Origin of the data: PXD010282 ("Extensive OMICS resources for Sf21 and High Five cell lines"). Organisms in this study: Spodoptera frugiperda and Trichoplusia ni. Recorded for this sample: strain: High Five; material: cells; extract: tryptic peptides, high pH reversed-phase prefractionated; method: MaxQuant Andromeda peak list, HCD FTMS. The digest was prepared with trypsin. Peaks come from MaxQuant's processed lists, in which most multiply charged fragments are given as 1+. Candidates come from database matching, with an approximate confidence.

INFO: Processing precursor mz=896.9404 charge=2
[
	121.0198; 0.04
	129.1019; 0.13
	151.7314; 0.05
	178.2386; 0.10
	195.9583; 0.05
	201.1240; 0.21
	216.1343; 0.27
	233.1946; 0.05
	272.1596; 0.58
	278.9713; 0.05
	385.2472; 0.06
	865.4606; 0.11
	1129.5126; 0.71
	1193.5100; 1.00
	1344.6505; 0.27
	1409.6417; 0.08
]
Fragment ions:
1193.5100: y10
201.1240: b2 +SL
272.1596: b3 +A
385.2472: b4 +I
1129.5126: y10-64
216.1343: internal SK
Candidate: SLAISKPTVNDEDM[Oxidation]TR
Conf.: very likely, 90%
Next best: none
Formula: C73H125N21O29S
Monoisotopic mass: 1791.8673 Da
Error: -0.6 ppm
Cleavages seen: 4 of 15
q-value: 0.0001
Source protein: vesicle-fusing ATPase (LOC113496395, A0A7E5VSR8)
Protein's organism: Trichoplusia ni
Order not shown by the fragments: S1-L2, S5-K6, P7-R16